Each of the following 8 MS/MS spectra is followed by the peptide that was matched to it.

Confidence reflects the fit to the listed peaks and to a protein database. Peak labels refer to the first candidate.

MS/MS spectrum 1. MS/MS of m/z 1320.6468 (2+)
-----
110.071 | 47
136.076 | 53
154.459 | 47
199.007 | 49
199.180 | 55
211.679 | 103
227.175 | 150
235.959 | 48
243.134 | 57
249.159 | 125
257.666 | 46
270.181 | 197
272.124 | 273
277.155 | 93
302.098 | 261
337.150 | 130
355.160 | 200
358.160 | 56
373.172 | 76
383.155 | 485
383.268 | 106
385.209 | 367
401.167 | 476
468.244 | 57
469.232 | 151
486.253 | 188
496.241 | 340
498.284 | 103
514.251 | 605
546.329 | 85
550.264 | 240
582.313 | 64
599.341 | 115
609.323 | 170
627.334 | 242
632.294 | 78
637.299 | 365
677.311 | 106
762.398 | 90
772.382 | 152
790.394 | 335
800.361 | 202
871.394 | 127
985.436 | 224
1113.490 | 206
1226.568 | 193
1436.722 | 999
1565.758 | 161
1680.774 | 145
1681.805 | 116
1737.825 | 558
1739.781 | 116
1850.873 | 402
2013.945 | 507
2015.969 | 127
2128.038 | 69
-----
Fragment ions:
550.26,y4
637.30,y5 +S
800.36,y6 +Y
871.39,y7 +A
985.44,y8 +N
1113.49,y9 +Q
1226.57,y10 +L
1436.72,y12 +PL
1565.76,y13 +E
1680.77,y14 +D
1737.83,y15 +G
1850.87,y16 +I
2013.95,y17 +Y
302.10,b3 +EDG
401.17,b4 +V
514.25,b5 +L
627.33,b6 +I
790.39,b7 +Y
383.16,b4-18
496.24,b5-18
609.32,b6-18
772.38,b7-18
373.17,a4
486.25,a5
599.34,a6
762.40,a7
199.18,internal-LI-28
227.18,internal-LI
249.16,internal-IY-28
270.18,internal-GVL
272.12,internal-DGV
277.16,internal-IY
385.21,internal-DGVL
136.08,immonium Y
Top candidate: EDGVLIYIGDEPLLQNAYSC[+71.0371]QTK
Confidence: very likely
Close rivals: none
Organism: Bacillus subtilis

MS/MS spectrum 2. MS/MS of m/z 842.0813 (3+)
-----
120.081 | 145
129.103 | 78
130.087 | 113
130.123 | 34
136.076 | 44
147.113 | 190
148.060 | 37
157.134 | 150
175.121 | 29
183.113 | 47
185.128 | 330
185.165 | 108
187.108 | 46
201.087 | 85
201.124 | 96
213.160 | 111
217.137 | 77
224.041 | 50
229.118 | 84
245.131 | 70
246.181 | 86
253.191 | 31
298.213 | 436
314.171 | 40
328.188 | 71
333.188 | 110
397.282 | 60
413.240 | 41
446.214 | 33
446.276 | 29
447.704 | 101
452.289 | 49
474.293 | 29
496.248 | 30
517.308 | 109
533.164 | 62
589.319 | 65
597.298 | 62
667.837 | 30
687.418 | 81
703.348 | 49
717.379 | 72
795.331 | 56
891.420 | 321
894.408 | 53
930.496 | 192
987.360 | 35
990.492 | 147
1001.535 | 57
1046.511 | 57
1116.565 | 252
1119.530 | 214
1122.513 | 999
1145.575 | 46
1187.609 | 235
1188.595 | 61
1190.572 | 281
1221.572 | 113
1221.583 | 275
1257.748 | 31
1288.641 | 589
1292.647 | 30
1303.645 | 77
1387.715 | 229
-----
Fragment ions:
147.11,y1 +K
246.18,y2 +V
474.29,y4 +DI
589.32,y5 +D
717.38,y6 +Q
891.42,y7 +C[+71.0371]
446.21,y7^2
990.49,y8 +V
1119.53,y9 +E
1190.57,y10 +A
1303.65,y11 +L
795.33,b6
894.41,b7 +V
447.70,b7^2
1122.51,b9 +LD
1221.58,b10 +V
667.84,b11^2 +L
703.35,b12^2 +A
129.10,y1-18
130.09,y1-17
157.13,internal-LA-28
185.13,internal-LA
185.17,internal-VL-28
201.09,internal-AE
201.12,internal-EV-28
213.16,internal-VL
229.12,internal-EV
314.17,internal-LAE
328.19,internal-VLD
413.24,internal-VLAE
533.16,internal-C[+71.0371]QDD
120.08,immonium F
Top candidate: M[+15.9949]DFKQEVLDVLAEVC[+71.0371]QDDIVK
Confidence: very likely
Close rivals: none
Organism: Bacillus subtilis

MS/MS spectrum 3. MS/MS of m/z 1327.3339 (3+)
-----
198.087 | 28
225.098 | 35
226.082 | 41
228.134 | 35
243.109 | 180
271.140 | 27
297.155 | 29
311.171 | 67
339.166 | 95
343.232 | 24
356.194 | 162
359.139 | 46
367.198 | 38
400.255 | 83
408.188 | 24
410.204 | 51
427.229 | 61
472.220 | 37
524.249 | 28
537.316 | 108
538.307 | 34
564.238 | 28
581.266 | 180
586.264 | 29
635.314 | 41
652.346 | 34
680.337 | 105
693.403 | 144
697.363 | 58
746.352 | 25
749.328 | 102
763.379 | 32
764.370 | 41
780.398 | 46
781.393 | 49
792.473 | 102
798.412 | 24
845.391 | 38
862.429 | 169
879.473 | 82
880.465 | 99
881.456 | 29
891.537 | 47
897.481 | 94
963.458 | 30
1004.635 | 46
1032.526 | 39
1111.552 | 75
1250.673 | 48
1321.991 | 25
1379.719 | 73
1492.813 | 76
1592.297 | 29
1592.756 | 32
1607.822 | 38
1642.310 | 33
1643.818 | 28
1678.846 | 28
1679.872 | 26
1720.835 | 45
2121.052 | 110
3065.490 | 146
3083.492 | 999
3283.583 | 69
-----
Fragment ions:
343.23,y3 +PVK
400.26,y4 +G
537.32,y5 +H
693.40,y7 +GV
792.47,y8 +V
891.54,y9 +V
1004.64,y10 +L
1250.67,y12 +MD
1379.72,y13 +E
1492.81,y14 +I
1607.82,y15 +D
1032.53,y20^2
2121.05,y21 +G
1111.55,y22^2 +T
3083.49,y29
3283.58,y31 +TV
1642.31,y31^2
243.11,b2 +QN
356.19,b3 +I
427.23,b4 +A
697.36,b7 +NGV
798.41,b8 +T
897.48,b9 +V
3065.49,y29-18
225.10,b2-18
226.08,b2-17
339.17,b3-17
410.20,b4-17
524.25,b5-17
581.27,b6-17
680.34,b7-17
780.40,b8-18
781.39,b8-17
879.47,b9-18
880.47,b9-17
228.13,internal-NI
271.14,internal-NGV
359.14,internal-PSC[+71.0371]
472.22,internal-PSC[+71.0371]I
586.26,internal-PSC[+71.0371]IN
749.33,internal-PSC[+71.0371]INY
Top candidate: QNIANGVTVPSC[+71.0371]INYITGPSNSADIEMDLVVGVHGPVK
Confidence: very likely
Close rivals: none
Organism: Bacillus subtilis

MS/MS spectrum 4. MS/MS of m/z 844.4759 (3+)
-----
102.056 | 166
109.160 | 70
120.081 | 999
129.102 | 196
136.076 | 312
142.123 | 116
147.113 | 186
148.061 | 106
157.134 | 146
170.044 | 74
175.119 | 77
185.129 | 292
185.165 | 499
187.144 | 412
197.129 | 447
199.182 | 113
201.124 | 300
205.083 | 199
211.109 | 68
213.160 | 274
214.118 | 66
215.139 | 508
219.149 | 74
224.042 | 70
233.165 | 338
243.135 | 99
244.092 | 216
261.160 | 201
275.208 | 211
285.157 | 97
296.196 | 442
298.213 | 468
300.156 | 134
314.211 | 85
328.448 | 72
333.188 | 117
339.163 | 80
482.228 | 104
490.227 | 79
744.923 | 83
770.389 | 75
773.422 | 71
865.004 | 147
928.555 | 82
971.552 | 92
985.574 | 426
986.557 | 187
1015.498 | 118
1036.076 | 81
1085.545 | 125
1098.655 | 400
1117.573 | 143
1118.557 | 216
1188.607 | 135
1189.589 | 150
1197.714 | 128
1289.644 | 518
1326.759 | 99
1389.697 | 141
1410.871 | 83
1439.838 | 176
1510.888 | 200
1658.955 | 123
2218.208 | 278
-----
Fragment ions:
147.11,y1 +K
275.21,y2 +K
928.56,y8
985.57,y9 +G
1098.66,y10 +I
1197.71,y11 +V
1326.76,y12 +E
1439.84,y13 +L
1510.89,y14 +A
865.00,y16^2 +AF
971.55,y18^2 +NV
1036.08,y19^2 +E
2218.21,y20 +F
215.14,b2 +LT
314.21,b3 +V
129.10,y1-18
197.13,b2-18
296.20,b3-18
1188.61,b11-17
187.14,a2
157.13,internal-AL-28
185.13,internal-AL
185.17,internal-VI-28
201.12,internal-TV
213.16,internal-VI
214.12,internal-NV
243.14,internal-LE
244.09,internal-EN
285.16,internal-NVA
300.16,internal-IGE
490.23,internal-VFEN
102.06,immonium E
120.08,immonium F
Top candidate: LTVFENVAFALEVIGEQPSVIKK
Confidence: near certain
Close rivals: none
Mods: none | Theoretical neutral mass: 2530.4047 Da | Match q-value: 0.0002 | Organism: Bacillus subtilis | Order not fixed by the main ion series: L1-T2, N6-V7, A8-F9, E16-I21

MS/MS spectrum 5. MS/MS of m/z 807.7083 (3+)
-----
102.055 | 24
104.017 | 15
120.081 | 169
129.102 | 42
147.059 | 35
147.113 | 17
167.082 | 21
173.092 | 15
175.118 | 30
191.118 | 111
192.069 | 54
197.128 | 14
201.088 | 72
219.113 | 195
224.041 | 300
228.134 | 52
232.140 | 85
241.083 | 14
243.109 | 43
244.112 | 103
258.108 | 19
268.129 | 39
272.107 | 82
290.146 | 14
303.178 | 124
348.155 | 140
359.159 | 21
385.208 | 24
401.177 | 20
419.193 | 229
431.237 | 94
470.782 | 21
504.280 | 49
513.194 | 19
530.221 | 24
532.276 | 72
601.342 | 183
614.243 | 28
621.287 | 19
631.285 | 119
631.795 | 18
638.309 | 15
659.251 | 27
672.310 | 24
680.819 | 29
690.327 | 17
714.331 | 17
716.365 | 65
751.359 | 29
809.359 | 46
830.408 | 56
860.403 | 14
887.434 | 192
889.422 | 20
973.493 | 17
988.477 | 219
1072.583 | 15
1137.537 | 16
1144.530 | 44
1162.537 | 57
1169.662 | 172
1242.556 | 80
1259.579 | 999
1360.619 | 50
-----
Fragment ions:
175.12,y1 +R
232.14,y2 +G
303.18,y3 +A
431.24,y4 +Q
601.34,y6 +GL
716.37,y7 +D
830.41,y8 +N
887.43,y9 +G
988.48,y10 +T
1360.62,y13 +TPC[+71.0371]
680.82,y13^2
809.36,y15^2 +QE
219.11,b2 +FA
348.16,b3 +E
419.19,b4 +A
532.28,b5 +I
1162.54,b11
1259.58,b12 +P
621.29,y12-18^2
672.31,y13-17^2
401.18,b4-18
1144.53,b11-18
1242.56,b12-17
191.12,a2
504.28,a5
173.09,internal-AE-28
201.09,internal-AE
243.11,internal-NQ
244.11,internal-PC[+71.0371]-28
258.11,internal-QE
272.11,internal-PC[+71.0371]
359.16,internal-QET
385.21,internal-AEAI
102.06,immonium E
120.08,immonium F
Top candidate: FAEAIGTNQETPC[+71.0371]TGNDGLQAGR
Confidence: very likely
Close rivals: none
Organism: Bacillus subtilis

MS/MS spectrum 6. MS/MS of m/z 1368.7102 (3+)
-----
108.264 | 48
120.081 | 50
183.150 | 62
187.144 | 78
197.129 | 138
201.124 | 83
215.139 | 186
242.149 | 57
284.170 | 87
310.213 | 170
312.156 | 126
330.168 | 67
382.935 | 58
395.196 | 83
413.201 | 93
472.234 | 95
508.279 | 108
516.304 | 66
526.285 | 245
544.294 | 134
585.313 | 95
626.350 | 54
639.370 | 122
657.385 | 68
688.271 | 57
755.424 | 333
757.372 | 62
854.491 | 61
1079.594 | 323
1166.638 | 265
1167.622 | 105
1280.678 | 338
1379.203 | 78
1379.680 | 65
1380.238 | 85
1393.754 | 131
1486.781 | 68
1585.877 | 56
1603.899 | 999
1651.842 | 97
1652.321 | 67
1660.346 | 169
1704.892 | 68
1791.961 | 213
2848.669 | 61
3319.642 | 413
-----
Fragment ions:
284.17,y2 +HK
472.23,y4 +GM
585.31,y5 +L
755.42,y7 +GI
854.49,y8 +V
1079.59,y10 +PQ
1166.64,y11 +S
1280.68,y12 +N
1393.75,y13 +L
1603.90,y15 +PI
1791.96,y17 +ST
1379.20,y27^2
3319.64,y33
1660.35,y33^2
215.14,b2 +LT
544.29,b5 +LSE
657.39,b6 +L
1585.88,y15-18
1651.84,y33-17^2
197.13,b2-18
310.21,b3-18
526.29,b5-18
639.37,b6-18
187.14,a2
516.30,a5
201.12,internal-LS
242.15,internal-LQ
312.16,internal-LSE-18
330.17,internal-LSE
120.08,immonium F
Top candidate: LTLSELQGGSFTITNGGTFGSLMSTPILNSPQVGILGMHK
Confidence: very likely
Close rivals: none
Mods: none | Theoretical neutral mass: 4103.1071 Da | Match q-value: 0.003 | Organism: Bacillus subtilis | Order not fixed by the main ion series: L1-T2, L3-E5, G8-I13, T14-M23, S24-T25, P26-I27, P31-Q32, G34-I35, G37-M38, H39-K40

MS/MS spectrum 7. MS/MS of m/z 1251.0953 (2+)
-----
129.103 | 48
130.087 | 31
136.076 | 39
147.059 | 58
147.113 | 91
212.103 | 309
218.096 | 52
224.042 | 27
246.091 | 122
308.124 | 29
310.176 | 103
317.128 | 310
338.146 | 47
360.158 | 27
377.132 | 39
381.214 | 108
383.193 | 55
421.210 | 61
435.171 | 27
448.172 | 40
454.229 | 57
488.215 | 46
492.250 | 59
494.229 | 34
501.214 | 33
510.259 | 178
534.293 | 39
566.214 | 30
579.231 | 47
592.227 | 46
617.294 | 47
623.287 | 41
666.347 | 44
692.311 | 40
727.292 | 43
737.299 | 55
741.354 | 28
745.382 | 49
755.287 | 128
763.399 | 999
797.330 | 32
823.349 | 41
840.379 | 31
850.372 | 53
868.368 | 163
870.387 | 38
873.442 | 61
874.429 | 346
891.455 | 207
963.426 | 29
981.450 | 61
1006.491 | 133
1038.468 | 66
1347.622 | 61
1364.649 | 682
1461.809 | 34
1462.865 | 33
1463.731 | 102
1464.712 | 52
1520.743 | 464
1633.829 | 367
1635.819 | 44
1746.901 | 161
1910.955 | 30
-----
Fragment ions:
147.11,y1 +K
310.18,y2 +Y
381.21,y3 +A
510.26,y4 +E
666.35,y6 +GV
763.40,y7 +P
891.46,y8 +Q
1006.49,y9 +D
1364.65,y12 +NPF
1463.73,y13 +V
1520.74,y14 +G
1633.83,y15 +L
1746.90,y16 +L
246.09,b2 +AC[+71.0371]
317.13,b3 +A
448.17,b4 +M
592.23,b6 +SG
755.29,b7 +Y
868.37,b8 +L
981.45,b9 +L
1038.47,b10 +G
129.10,y1-18
130.09,y1-17
492.25,y4-18
745.38,y7-18
873.44,y8-18
874.43,y8-17
617.29,y11-17^2
1347.62,y12-17
850.37,b8-18
963.43,b9-18
218.10,a2
727.29,a7
840.38,a8
212.10,internal-NP
308.12,internal-SGY
360.16,internal-PFD
377.13,internal-C[+71.0371]AM
383.19,internal-PGVE
421.21,internal-SGYL
454.23,internal-PGVEA
488.22,internal-PFDQ
136.08,immonium Y
Top candidate: AC[+71.0371]AMSGYLLGVNPFDQPGVEAYK
Confidence: very likely
Close rivals: none
Organism: Bacillus subtilis

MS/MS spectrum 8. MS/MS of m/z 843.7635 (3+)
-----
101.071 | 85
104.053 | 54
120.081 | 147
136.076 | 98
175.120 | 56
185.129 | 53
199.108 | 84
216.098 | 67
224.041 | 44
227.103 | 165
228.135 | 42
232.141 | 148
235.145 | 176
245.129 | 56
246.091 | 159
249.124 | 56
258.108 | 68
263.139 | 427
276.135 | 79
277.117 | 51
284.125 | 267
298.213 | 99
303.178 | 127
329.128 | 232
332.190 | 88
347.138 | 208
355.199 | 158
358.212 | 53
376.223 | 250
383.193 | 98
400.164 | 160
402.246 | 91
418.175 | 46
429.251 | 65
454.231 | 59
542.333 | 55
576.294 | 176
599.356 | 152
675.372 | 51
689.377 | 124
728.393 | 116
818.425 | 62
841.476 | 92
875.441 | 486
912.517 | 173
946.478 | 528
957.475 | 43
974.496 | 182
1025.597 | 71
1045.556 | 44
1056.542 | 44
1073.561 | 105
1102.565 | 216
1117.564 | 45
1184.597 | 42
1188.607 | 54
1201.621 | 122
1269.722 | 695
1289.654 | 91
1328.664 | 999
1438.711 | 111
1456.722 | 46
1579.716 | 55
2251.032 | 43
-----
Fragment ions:
175.12,y1 +R
232.14,y2 +G
303.18,y3 +A
402.25,y4 +V
576.29,y5 +C[+71.0371]
689.38,y6 +L
818.43,y7 +E
875.44,y8 +G
946.48,y9 +A
1045.56,y10 +V
1102.57,y11 +G
1328.66,y13 +PE
1456.72,y14 +Q
263.14,b2 +VY
376.22,b3 +I
675.37,b6 +LGE
974.50,b9 +GNQ
1073.56,b10 +V
1201.62,b11 +Q
1438.71,y14-18
245.13,b2-18
358.21,b3-18
957.48,b9-17
1056.54,b10-17
1184.60,b11-17
235.15,a2
199.11,internal-PE-28
227.10,internal-PE
228.14,internal-QV
258.11,internal-AGE
284.13,internal-PEG
383.19,internal-PEGV
454.23,internal-VQPE
101.07,immonium Q
136.08,immonium Y
Top candidate: VYILGEGNQVQPEGVAGELC[+71.0371]VAGR
Confidence: very likely
Close rivals: none

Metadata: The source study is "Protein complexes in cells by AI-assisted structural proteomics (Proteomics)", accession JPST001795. organism=Bacillus subtilis subsp. subtilis str. 168. Protease: trypsin. The experiment used Q Exactive as its mass spectrometer.